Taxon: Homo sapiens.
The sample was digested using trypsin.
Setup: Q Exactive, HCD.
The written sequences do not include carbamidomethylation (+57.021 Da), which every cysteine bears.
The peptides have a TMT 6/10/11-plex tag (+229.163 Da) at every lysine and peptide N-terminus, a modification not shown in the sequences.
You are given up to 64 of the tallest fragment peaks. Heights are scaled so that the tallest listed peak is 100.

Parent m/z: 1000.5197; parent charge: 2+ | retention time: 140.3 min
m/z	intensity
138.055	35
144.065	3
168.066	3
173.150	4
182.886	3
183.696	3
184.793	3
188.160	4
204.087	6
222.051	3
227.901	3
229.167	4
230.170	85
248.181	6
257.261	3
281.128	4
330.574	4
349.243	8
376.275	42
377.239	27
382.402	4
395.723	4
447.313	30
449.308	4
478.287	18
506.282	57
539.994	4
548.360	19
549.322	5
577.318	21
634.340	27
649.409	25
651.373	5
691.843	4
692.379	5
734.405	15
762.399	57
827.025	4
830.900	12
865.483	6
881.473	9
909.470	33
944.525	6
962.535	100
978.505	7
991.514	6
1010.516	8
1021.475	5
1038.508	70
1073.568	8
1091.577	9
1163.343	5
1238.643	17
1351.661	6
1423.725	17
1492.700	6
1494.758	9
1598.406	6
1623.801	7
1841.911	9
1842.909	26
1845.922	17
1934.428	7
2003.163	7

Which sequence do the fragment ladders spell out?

Neutral mass 1999.025 Da (precursor m/z 1000.5197, 2+).

From a start of water plus a proton (19.018), the y ions read from the C-terminal end:
y1 376.275: +357.257 = K(+229.16)
y2 447.313: +71.038 = A
y3 548.360: +101.047 = T
y4 649.409: +101.049 = T
y6 865.483: +216.074 = tentatively D + T, or E + S, order unknown
y7 962.535: +97.052 = P
y8 1091.577: +129.042 = E
y9 1238.643: +147.066 = F
y11 1423.725: +185.082 = tentatively A + N, or G + Q, order unknown
y12 1494.758: +71.033 = A
y13 1623.801: +129.043 = E
Subtract the last y ion from the whole peptide (MH+): 376.23 = F with the terminal +229.16

Stepping through the b ions from the N-terminus, beginning from a proton (1.007):
b1 377.239: +376.232 = F with the terminal +229.16
b2 506.282: +129.043 = E
b3 577.318: +71.036 = A
b4 634.340: +57.022 = G
b5 762.399: +128.059 = Q
b6 909.470: +147.071 = F
b7 1038.508: +129.038 = E

Putting the steps together: FEAGQFEP{216.074}TTAK. This is not a full sequence.

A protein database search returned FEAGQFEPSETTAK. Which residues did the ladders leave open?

216.074: SE, 216.075 by calculation
Whole peptide: calculated 1999.030 Da, measured 1999.025.

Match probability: 99%
Ion assignments: y7 (962.535) | cleaved tag (230.170) | b7 (1038.508) | b2 (506.282) | b5 (762.399) | y1 (376.275) | b6 (909.470) | y2 (447.313) | b1 (377.239) | b4 (634.340) | y4 (649.409) | b3 (577.318) | y3 (548.360) | a2 (478.287) | y11 (1423.725) | y9 (1238.643) | a5 (734.405) | a6 (881.473) | y12 (1494.758) | y8 (1091.577) | a1 (349.243) | y8-H2O (1073.568) | a7 (1010.516) | y13 (1623.801) | y7-H2O (944.525) | parent-H2O²⁺ (991.514) | y6 (865.483) | b7-NH3 (1021.475) | a3 (549.322)